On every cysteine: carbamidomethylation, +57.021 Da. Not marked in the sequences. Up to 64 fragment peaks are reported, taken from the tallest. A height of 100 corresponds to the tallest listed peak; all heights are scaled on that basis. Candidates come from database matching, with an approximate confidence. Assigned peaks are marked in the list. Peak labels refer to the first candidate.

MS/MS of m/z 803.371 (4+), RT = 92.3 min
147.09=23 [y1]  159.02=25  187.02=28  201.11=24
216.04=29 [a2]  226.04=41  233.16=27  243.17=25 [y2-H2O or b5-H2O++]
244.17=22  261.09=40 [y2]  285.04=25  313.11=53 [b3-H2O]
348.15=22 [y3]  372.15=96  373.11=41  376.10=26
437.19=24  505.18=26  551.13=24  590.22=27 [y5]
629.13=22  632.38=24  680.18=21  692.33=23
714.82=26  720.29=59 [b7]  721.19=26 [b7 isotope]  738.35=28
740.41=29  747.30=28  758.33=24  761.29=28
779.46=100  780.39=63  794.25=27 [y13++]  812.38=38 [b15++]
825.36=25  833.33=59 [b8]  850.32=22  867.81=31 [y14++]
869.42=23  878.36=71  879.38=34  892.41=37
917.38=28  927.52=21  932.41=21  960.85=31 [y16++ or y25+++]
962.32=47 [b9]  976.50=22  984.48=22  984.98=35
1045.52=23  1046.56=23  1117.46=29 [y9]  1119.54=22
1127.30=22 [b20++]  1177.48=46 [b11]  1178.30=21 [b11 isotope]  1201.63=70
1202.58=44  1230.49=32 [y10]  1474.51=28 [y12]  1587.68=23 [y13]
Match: KN[+0.9840]SGDGCLESQLSVFLDEICHETELSNK - 70%

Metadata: Protein digestion was performed with trypsin. Fragmented using HCD. Fragments were measured at unit resolution, so match them within 0.5 m/z.